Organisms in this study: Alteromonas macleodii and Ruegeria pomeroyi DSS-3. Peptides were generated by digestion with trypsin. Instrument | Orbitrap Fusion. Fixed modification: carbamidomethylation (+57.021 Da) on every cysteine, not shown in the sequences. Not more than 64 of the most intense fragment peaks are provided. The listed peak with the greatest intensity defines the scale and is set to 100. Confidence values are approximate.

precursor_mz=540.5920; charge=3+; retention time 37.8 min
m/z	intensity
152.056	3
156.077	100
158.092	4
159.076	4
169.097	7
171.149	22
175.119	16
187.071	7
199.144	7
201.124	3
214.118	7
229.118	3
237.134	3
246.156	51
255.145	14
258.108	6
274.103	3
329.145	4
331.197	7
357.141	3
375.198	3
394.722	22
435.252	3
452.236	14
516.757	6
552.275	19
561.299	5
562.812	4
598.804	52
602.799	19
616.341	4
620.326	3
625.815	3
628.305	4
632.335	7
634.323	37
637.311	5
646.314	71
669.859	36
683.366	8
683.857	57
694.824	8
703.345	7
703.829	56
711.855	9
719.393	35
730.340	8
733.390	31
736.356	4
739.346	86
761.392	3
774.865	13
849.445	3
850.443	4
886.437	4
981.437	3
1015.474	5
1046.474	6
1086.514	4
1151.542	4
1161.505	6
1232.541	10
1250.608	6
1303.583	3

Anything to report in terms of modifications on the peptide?
None to report.

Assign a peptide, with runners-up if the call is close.
AAADSTAEDRASVEAR, probability 0.99

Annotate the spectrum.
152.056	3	unassigned
156.077	100	unassigned
158.092	4	y1-NH3
159.076	4	internal AS
169.097	7	unassigned
171.149	22	unassigned
175.119	16	y1
187.071	7	internal AD
199.144	7	unassigned
201.124	3	internal VE-CO
214.118	7	b3
229.118	3	internal VE
237.134	3	unassigned
246.156	51	y2
255.145	14	unassigned
258.108	6	internal AAD
274.103	3	internal ADS
329.145	4	b4
331.197	7	unassigned
357.141	3	unassigned
375.198	3	y3
394.722	22	y7++
435.252	3	unassigned
452.236	14	y8++
516.757	6	y9++
552.275	19	y10++
561.299	5	y5
562.812	4	unassigned
598.804	52	unassigned
602.799	19	y11++
616.341	4	unassigned
620.326	3	unassigned
625.815	3	unassigned
628.305	4	unassigned
632.335	7	y6
634.323	37	unassigned
637.311	5	y12-H2O++
646.314	71	y12++
669.859	36	unassigned
683.366	8	unassigned
683.857	57	unassigned
694.824	8	y13-H2O++
703.345	7	unassigned
703.829	56	y13++
711.855	9	unassigned
719.393	35	unassigned
730.340	8	y14-H2O++
733.390	31	unassigned
736.356	4	unassigned
739.346	86	y14++
761.392	3	unassigned
774.865	13	y15++
849.445	3	unassigned
850.443	4	unassigned
886.437	4	y8-NH3
981.437	3	unassigned
1015.474	5	y9-NH3
1046.474	6	unassigned
1086.514	4	y10-NH3
1151.542	4	unassigned
1161.505	6	unassigned
1232.541	10	unassigned
1250.608	6	unassigned
1303.583	3	unassigned

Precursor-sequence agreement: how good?
Calculation gives m/z 540.5922, hence an error of -0.3 ppm.